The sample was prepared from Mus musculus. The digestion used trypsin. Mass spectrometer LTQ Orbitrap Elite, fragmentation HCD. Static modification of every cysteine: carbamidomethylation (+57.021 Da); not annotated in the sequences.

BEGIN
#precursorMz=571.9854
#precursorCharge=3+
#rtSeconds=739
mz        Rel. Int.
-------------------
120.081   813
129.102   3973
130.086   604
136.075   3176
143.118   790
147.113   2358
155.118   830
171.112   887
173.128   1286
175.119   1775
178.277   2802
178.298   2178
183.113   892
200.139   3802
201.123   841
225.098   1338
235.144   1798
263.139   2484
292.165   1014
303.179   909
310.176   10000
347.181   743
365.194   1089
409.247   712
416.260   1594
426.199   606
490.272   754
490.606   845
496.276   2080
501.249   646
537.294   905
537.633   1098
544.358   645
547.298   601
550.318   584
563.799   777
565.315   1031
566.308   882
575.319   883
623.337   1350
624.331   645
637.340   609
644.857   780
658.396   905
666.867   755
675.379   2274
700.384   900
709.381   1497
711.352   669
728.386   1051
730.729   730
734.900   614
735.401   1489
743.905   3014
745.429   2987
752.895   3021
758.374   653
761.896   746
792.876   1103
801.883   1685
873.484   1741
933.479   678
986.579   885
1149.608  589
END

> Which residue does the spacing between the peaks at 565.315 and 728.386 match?
Between the peaks lies a gap of 163.071, matching tyrosine (Y), for which the residue mass is 163.063.

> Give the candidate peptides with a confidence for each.
NIHSLYLQSNKIQR 0.99

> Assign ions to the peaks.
{"136.075": "Imm-Y", "175.119": "y1", "200.139": "a2", "303.179": "y2", "347.181": "b3-H2O", "365.194": "b3", "416.260": "y3", "496.276": "y12^3", "501.249": "int(HSLY)", "544.358": "y4", "547.298": "b5-H2O", "565.315": "b5", "566.308": "parent-NH3^3", "575.319": "y9^2", "658.396": "y5", "666.867": "y11-NH3^2", "675.379": "y11^2", "711.352": "b6-NH3", "728.386": "b6", "734.900": "y12-H2O^2", "735.401": "y12-NH3^2", "743.905": "y12^2", "745.429": "y6", "761.896": "b13-NH3^2", "873.484": "y7", "986.579": "y8"}